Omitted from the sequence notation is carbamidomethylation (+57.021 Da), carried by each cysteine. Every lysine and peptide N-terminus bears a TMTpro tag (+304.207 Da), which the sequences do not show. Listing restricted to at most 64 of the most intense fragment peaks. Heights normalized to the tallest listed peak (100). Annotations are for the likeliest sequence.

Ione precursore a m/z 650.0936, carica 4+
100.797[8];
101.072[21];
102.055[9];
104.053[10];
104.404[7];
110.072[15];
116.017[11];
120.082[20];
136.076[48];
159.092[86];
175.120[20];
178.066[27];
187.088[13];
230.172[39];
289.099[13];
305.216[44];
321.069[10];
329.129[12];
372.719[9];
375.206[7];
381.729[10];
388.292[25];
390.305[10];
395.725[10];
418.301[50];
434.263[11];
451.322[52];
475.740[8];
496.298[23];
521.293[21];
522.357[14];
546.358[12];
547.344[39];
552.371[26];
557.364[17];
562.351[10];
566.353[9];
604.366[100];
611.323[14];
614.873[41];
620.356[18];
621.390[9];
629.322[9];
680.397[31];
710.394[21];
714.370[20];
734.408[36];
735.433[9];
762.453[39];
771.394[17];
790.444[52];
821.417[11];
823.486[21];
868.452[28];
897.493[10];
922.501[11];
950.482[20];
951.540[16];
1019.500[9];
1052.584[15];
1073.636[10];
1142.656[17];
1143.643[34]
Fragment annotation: b_3 at 604.37, imm W at 159.09, y_1 at 451.32, b_4 at 790.44, b_1 at 418.30, tag ion at 305.22, y_5^2 at 614.87, b_2 at 547.34, a_4 at 762.45, y_6^2 at 680.40, y_2 at 552.37, imm Q at 101.07, b_5 at 950.48, y_4^2 at 557.36, a_1 at 390.31, imm M at 104.05, imm E at 102.06
Candidate peptides:
1. LEGWCCQMDKETK (99%)
Backbone bonds with an ion: 10 of 12
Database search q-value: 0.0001
Source protein: Disks large-associated protein 4 (Dlgap4, B1AZP2)
Species: Mus musculus
Order taken from the database: C6-Q7, K10-E11
Probably mixed in: TDVNYTQLVDLHAR (3+, m/z 650.35): y_1 at 175.12, y_4 at 496.30, b_2 at 521.29, y_6 at 710.39, b_4 at 734.41, y_7 at 823.49, y_8 at 951.54, y_9 at 1052.58

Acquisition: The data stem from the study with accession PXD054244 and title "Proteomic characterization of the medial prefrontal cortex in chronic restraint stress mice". Sample: Mus musculus. Sample details: material: medial prefrontal cortex. Enzymatic digestion was performed using trypsin. Measurements were performed with Orbitrap Fusion Lumos as the instrument.